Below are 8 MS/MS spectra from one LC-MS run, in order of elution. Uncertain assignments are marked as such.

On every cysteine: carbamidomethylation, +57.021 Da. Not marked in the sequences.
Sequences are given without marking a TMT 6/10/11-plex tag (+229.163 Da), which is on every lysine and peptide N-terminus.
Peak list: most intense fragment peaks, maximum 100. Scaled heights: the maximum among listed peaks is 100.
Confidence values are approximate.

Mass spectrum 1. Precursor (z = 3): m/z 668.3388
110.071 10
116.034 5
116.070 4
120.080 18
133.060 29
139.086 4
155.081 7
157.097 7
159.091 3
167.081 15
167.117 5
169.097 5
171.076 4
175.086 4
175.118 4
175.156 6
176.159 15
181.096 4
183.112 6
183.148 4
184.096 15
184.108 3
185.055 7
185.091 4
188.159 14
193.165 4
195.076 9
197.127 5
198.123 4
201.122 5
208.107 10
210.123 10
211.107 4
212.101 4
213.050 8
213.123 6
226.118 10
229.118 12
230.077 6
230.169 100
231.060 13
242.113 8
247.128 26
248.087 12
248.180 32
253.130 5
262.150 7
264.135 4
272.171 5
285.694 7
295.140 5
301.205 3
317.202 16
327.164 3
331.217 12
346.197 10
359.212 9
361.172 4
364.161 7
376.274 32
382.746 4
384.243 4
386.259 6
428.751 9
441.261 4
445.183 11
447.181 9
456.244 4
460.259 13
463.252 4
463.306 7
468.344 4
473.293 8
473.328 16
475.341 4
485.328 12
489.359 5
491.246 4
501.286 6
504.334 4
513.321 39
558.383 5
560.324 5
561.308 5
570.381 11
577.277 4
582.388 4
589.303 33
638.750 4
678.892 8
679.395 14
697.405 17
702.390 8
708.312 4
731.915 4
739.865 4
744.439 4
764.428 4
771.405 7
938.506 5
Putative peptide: ETEIS[+79.9663]LKDSTLDN, probability 85%; ETEISLKDST[+79.9663]LDN, probability 10%
Same sequence; the site is what is uncertain.
Calculated mass: 2001.9913 Da
Intensity explained: 29%
Taxon: Homo sapiens
Observed mass: 2001.995 Da
Peak annotations for the first candidate: intact tag at 230.169, b3 at 589.303, y1 at 133.060, b8-H3PO4²⁺ isotope at 679.395, y2-NH3 at 231.060, b2 at 460.259, a1 at 331.217, y2 at 248.087, b1 at 359.212, b8-H3PO4²⁺ at 678.892, b4 at 702.390, y2-H2O at 230.077, y1-NH3 at 116.034, a3 at 561.308, y3 at 361.172

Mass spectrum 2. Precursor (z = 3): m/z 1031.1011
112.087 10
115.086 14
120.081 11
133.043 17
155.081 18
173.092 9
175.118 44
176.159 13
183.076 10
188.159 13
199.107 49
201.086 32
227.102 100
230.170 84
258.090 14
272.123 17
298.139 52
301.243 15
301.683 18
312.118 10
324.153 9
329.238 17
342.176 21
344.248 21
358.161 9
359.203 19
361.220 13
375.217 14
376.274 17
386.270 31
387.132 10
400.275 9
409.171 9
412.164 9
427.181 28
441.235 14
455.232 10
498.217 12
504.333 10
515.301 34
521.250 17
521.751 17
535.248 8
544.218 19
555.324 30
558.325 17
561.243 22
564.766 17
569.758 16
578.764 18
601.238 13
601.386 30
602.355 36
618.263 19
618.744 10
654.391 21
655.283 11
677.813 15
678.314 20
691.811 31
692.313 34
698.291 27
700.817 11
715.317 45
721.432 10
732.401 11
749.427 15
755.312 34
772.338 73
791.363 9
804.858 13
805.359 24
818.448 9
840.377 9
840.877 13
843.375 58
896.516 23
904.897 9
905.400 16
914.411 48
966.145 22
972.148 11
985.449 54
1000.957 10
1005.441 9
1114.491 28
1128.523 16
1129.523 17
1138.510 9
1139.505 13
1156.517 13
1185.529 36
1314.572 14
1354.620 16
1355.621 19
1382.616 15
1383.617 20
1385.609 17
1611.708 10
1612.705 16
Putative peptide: RFS[+79.9663]FCCSPEPEAEAEAAAGPGPCER, probability 99%
Calculated mass: 3090.2874 Da
Intensity explained: 68%
Taxon: Homo sapiens
Observed mass: 3090.281 Da
Peak annotations: PE internal at 227.102, intact tag at 230.170, y7 at 772.338, y8 at 843.375, y10 at 985.449, PEA internal at 298.139, PE-CO internal at 199.107, y9 at 914.411, y6 at 715.317, y1 at 175.118, b3-H3PO4 at 602.355, y12 at 1185.529, y7-NH3 at 755.312, b9-H3PO4²⁺ isotope at 692.313, EA internal at 201.086, b9-H3PO4²⁺ at 691.811, b1 at 386.270, y11 at 1114.491, EPEA internal at 427.181, y6-NH3 at 698.291, b11-H3PO4²⁺ isotope at 805.359, y4 at 561.243, b9-H3PO4 isotope at 1383.617, y5 at 618.263, y4-NH3 at 544.218, b7-H3PO4²⁺ at 578.764, b3-H3PO4²⁺ at 301.683, GP internal at 155.081, y4-H2O²⁺ at 272.123, y14 at 1385.609, imm. C(cam) at 133.043, y16 isotope at 1612.705, b13-H3PO4²⁺ isotope at 905.400, b9-H3PO4 at 1382.616, b4-H3PO4 at 749.427, b4-H3PO4²⁺ at 375.217, PC internal at 258.090, y13 at 1314.572, y5-NH3 at 601.238, b11-H3PO4²⁺ at 804.858, b7-H3PO4 at 1156.517, b12-H3PO4²⁺ isotope at 840.877, PEAEA internal at 498.217, imm. F at 120.081, b7-H2O²⁺ at 618.744, y16 at 1611.708, imm. R-NH3 at 112.087, b5-H3PO4²⁺ at 455.232, EA-H2O internal at 183.076, PCE internal at 387.132, EA-CO internal at 173.092, b12-H3PO4²⁺ at 840.377, y6²⁺ at 358.161, b13-H3PO4²⁺ at 904.897, PGPC internal at 412.164, PEP internal at 324.153, b6-H3PO4²⁺ at 535.248

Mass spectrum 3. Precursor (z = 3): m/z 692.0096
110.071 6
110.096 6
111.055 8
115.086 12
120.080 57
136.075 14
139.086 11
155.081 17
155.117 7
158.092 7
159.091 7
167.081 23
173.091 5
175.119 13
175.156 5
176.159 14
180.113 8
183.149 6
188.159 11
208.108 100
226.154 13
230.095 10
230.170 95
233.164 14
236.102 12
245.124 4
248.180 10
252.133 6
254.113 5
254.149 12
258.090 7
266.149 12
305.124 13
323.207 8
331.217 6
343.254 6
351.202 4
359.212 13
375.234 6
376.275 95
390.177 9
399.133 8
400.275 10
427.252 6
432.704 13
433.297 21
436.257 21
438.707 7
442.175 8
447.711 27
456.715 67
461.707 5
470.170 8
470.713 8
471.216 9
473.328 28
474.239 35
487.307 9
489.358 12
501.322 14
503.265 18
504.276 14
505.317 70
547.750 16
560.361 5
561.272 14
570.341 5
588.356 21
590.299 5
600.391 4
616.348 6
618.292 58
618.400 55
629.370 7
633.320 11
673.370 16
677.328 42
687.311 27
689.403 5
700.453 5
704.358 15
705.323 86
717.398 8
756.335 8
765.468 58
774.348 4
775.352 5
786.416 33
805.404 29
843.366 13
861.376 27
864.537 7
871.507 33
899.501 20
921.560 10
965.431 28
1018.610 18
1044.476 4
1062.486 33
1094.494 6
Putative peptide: EDSGSSS[+79.9663]PPGVFLEK, probability 90%; EDSGSS[+79.9663]SPPGVFLEK, probability 10%
Same sequence; the site is what is uncertain.
Calculated mass: 2073.0073 Da
Intensity explained: 45%
Taxon: Homo sapiens
Observed mass: 2073.007 Da
Peak annotations for the first candidate: intact tag at 230.170, y1 at 376.275, b5 at 705.323, y2 at 505.317, y4 at 765.468, b4 at 618.292, imm. F at 120.080, y3 at 618.400, a5 at 677.328, b2 at 474.239, b7-H3PO4 at 861.376, b5-H2O at 687.311, y7 at 1018.610, b3 at 561.272, b1 at 359.212, PGV internal at 254.149, y9-NH3²⁺ at 633.320, y6 at 921.560, y2-H2O at 487.307, y5 at 864.537, a1 at 331.217, PPG internal at 252.133, a4 at 590.299, PPGV internal at 351.202, y3-H2O at 600.391, b6-H2O at 774.348

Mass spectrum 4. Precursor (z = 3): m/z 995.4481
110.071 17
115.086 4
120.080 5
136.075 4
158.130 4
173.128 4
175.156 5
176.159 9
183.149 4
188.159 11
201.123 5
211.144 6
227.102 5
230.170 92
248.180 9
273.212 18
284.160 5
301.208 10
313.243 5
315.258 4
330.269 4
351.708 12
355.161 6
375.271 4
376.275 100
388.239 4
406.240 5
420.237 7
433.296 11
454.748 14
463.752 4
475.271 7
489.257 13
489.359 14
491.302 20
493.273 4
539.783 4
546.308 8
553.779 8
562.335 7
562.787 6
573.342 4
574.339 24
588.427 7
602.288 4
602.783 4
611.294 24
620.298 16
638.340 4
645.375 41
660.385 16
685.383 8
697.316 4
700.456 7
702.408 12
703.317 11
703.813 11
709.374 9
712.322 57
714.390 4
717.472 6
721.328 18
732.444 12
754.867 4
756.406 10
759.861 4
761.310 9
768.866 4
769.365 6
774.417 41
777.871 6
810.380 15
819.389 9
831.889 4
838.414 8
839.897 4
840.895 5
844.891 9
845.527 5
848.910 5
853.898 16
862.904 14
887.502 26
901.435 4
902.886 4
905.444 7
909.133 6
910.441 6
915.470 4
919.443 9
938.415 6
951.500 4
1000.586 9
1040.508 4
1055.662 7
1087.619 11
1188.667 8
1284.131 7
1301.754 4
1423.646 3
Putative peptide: ASSARHS[+79.9663]SEDSDIT[+79.9663]SLIEAM[+15.9949]DK, probability 40%; ASSARHS[+79.9663]SEDSDITS[+79.9663]LIEAM[+15.9949]DK, probability 40%; ASSARHSS[+79.9663]EDSDIT[+79.9663]SLIEAM[+15.9949]DK, probability 5%; ASSARHSS[+79.9663]EDSDITS[+79.9663]LIEAM[+15.9949]DK, probability 5%
Same sequence; the site is what is uncertain.
Taxon: Homo sapiens
Observed mass: 2983.322 Da
Peak annotations for the first candidate: y1 at 376.275, intact tag at 230.170, y4-CH4SO at 645.375, y5-CH4SO at 774.417, y6-CH4SO at 887.502, y3-CH4SO at 574.339, y2 at 491.302, b12-H3PO4²⁺ at 721.328, a1 at 273.212, imm. H at 110.071, b10-H3PO4²⁺ at 620.298, b7-H3PO4²⁺ at 454.748, b5 at 702.408, b5²⁺ at 351.708, y8-CH4SO at 1087.619, b1 at 301.208, y4 at 709.374, b12-H2O²⁺ at 761.310, y7-CH4SO at 1000.586, y5 at 838.414, b4 at 546.308, b5-NH3 at 685.383, b6²⁺ at 420.237, b3 at 475.271, b13-H3PO4²⁺ at 777.871, b9-H3PO4²⁺ at 562.787, y6 at 951.500, b2 at 388.239, y3 at 638.340

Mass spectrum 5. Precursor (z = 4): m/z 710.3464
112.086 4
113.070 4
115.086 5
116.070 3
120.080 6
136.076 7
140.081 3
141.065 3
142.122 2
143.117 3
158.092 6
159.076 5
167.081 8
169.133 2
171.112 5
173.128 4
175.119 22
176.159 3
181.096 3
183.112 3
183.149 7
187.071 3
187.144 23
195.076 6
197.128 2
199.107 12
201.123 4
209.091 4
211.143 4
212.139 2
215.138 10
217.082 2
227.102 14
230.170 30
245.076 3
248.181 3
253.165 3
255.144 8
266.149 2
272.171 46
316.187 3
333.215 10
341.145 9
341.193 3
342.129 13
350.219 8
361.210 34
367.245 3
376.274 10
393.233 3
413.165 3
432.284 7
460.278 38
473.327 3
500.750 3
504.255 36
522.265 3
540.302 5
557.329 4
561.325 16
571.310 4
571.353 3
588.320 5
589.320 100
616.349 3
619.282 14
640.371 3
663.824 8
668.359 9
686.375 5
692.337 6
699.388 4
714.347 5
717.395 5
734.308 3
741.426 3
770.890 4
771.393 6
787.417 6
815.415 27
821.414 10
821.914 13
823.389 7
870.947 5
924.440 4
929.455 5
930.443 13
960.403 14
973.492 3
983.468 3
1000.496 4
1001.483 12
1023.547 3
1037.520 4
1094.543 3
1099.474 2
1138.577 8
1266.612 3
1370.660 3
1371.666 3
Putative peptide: MVEPENAVTITPLRPEDDYS[+79.9663]PR, probability 99%
Calculated mass: 2837.3510 Da
Intensity explained: 76%
Taxon: Homo sapiens
Observed mass: 2837.356 Da
Peak annotations: b3 at 589.320, y2 at 272.171, b2 at 460.278, y4-H3PO4 at 504.255, b1 at 361.210, intact tag at 230.170, b5 at 815.415, TI-CO internal at 187.144, y1 at 175.119, a3 at 561.325, y8-H3PO4 at 960.403, EP internal at 227.102, y5-H3PO4 at 619.282, PED internal at 342.129, y14-H3PO4²⁺ isotope at 821.914, TP internal at 199.107, TI internal at 215.138, y14-H3PO4²⁺ at 821.414, a1 at 333.215, PEN internal at 341.145, b4-H2O at 668.359, y11-H3PO4²⁺ at 663.824, y2-NH3 at 255.144, imm. Y at 136.076, a2 at 432.284, PL-CO internal at 183.149, a5 at 787.417, y1-NH3 at 158.092, y13-H3PO4²⁺ isotope at 771.393, y15-H3PO4²⁺ at 870.947, b4 at 686.375, y12-H3PO4²⁺ at 714.347, b6 at 929.455, AV internal at 171.112, EP-H2O internal at 209.091, imm. R-NH3 at 112.086, PL internal at 211.143, b7 at 1000.496, b3-H2O at 571.310, VT internal at 201.123, y13-H3PO4²⁺ at 770.890, VT-CO internal at 173.128, TIT internal at 316.187, VT-H2O internal at 183.112, ED internal at 245.076, y6-H3PO4 at 734.308, b7-NH3 at 983.468, AV-CO internal at 143.117, TP-H2O internal at 181.096, PLR internal at 367.245, y3-H3PO4 at 341.193, ED-CO internal at 217.082, TI-H2O internal at 197.128

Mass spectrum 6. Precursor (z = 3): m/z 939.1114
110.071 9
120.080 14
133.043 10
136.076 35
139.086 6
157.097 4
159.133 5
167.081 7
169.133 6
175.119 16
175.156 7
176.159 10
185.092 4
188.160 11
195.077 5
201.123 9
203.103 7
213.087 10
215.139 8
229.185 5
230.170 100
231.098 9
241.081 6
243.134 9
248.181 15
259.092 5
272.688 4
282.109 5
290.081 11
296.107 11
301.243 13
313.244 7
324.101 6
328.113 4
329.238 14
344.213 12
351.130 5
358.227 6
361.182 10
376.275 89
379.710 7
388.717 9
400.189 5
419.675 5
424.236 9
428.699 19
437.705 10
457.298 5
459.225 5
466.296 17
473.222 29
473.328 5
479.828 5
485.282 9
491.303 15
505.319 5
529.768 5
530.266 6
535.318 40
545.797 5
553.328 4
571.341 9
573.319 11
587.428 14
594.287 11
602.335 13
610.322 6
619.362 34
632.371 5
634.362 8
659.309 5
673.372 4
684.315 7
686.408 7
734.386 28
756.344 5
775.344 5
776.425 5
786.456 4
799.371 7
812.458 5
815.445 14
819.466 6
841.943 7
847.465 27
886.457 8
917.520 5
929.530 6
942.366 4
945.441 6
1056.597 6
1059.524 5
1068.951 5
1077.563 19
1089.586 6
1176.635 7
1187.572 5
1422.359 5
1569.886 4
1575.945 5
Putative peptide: VHS[+79.9663]PSGALEECYVTEIDQDK, probability 65%; VHSPS[+79.9663]GALEECYVTEIDQDK, probability 35%
Same sequence; the site is what is uncertain.
Taxon: Homo sapiens
Observed mass: 2814.312 Da
Peak annotations for the first candidate: intact tag at 230.170, y1 at 376.275, b3-H3PO4 at 535.318, imm. Y at 136.076, y3 at 619.362, b7²⁺ at 473.222, y4 at 734.386, y5 at 847.465, y7 at 1077.563, b6-H2O²⁺ at 428.699, b2 at 466.296, y2 at 491.303, b1 at 329.238, y3-NH3 at 602.335, a1 at 301.243, CY-CO internal at 296.107, EC internal at 290.081, b9²⁺ at 594.287, b6²⁺ at 437.705, TE-H2O internal at 213.087, imm. C(cam) at 133.043, VT internal at 201.123, imm. H at 110.071, b6-H3PO4²⁺ at 388.717, y5²⁺ at 424.236, TE internal at 231.098, LE internal at 243.134, LE-CO internal at 215.139, y8 at 1176.635, TE-CO internal at 203.103, b5-H2O at 799.371, PS-H2O internal at 167.081, b9-H3PO4 at 1089.586, EE-H2O internal at 241.081, b7 at 945.441, b8²⁺ isotope at 530.266, CY internal at 324.101, b5-H2O²⁺ at 400.189, b6-H3PO4 at 776.425, b4-H3PO4 at 632.371, b9 at 1187.572, EE internal at 259.092, b8²⁺ at 529.768, PS-CO internal at 157.097, PS internal at 185.092

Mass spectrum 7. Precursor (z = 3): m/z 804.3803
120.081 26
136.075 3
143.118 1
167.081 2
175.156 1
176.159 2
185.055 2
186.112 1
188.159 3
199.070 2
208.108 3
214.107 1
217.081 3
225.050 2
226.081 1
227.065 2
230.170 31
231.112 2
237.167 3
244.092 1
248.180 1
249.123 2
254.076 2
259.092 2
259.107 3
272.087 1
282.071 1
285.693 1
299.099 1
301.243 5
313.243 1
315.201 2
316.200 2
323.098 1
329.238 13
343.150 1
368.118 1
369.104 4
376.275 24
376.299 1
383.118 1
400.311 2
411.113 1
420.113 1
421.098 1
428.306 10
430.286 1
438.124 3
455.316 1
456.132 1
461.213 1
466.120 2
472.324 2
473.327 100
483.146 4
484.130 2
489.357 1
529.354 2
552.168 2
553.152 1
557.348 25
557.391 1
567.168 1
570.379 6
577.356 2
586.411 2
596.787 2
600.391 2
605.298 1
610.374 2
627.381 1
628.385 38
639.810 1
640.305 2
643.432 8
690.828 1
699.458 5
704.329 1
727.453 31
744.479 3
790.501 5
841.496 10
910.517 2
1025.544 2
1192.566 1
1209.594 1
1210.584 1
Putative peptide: VVEAVNS[+79.9663]DS[+79.9663]DSEFGIPK, probability 40%; VVEAVNS[+79.9663]DSDS[+79.9663]EFGIPK, probability 40%; VVEAVNSDS[+79.9663]DS[+79.9663]EFGIPK, probability 15%
Same sequence; the site is what is uncertain.
Taxon: Homo sapiens
Observed mass: 2410.119 Da
Peak annotations for the first candidate: y2 at 473.327, b4 at 628.385, b5 at 727.453, intact tag at 230.170, imm. F at 120.081, b3 at 557.348, y1 at 376.275, b1 at 329.238, b2 at 428.306, b6 at 841.496, y4 at 643.432, a1 at 301.243, a5 at 699.458, y5 at 790.501, SE internal at 217.081, y2²⁺ at 237.167, SE-H2O internal at 199.070, a4 at 600.391, b7-H3PO4 at 910.517, a3 at 529.354, b8-H3PO4 at 1025.544, b4-H2O at 610.374, y3 at 586.411, a2 at 400.311, y2-H2O at 455.316

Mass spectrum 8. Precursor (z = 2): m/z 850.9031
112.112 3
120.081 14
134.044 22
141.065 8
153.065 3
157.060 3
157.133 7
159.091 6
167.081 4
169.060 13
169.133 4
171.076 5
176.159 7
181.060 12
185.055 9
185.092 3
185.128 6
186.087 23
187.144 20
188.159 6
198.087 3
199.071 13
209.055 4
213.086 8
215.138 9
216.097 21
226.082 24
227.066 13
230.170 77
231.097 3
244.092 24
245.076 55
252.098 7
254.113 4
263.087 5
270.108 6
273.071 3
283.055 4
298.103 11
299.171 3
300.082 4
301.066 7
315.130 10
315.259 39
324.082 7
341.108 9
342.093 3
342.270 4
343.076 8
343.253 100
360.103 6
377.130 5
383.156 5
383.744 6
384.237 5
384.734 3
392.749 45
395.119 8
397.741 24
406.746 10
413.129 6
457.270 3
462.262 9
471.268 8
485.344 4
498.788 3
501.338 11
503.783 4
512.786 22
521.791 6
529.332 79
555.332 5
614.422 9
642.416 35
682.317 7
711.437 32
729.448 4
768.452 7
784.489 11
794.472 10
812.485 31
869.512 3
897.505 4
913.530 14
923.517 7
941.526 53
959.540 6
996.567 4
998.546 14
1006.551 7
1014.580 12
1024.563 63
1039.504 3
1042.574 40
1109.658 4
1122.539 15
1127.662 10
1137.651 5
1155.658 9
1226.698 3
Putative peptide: IWLST[+79.9663]ETLANED, probability 85%; IWLS[+79.9663]TETLANED, probability 10%
Same sequence; the site is what is uncertain.
Calculated mass: 1699.7909 Da
Intensity explained: 58%
Taxon: Homo sapiens
Observed mass: 1699.792 Da
Peak annotations for the first candidate: b1 at 343.253, b2 at 529.332, intact tag at 230.170, y2-H2O at 245.076, b6-H3PO4 at 941.526, b7-H3PO4 at 1042.574, a1 at 315.259, b3 at 642.416, b4-H2O at 711.437, b5-H3PO4 at 812.485, NE internal at 244.092, NE-H2O internal at 226.082, AN internal at 186.087, y1 at 134.044, NE-CO internal at 216.097, TL-CO internal at 187.144, b7-H2O at 1122.539, a2 at 501.338, ANE internal at 315.130, b8-H3PO4 at 1155.658, a3 at 614.422, TL internal at 215.138, ET-H2O internal at 213.086, LA-CO internal at 157.133, LA internal at 185.128, y3-NH3 at 360.103, imm. W at 159.091, y2 at 263.087, y3 at 377.130, b4 at 729.448, LAN internal at 299.171, b6 at 1039.504, b9-H3PO4 at 1226.698, ET internal at 231.097

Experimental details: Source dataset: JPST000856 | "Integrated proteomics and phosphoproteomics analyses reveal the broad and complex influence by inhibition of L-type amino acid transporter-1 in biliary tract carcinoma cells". Source species: Homo sapiens. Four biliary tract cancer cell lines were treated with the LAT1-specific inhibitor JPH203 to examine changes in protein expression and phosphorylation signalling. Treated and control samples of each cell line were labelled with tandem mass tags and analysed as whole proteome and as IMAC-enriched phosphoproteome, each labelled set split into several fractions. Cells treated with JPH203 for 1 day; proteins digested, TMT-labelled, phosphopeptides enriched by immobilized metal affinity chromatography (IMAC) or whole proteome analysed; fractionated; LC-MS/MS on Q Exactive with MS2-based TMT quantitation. Peptides were generated by digestion with trypsin. Instrument for these spectra: Q Exactive.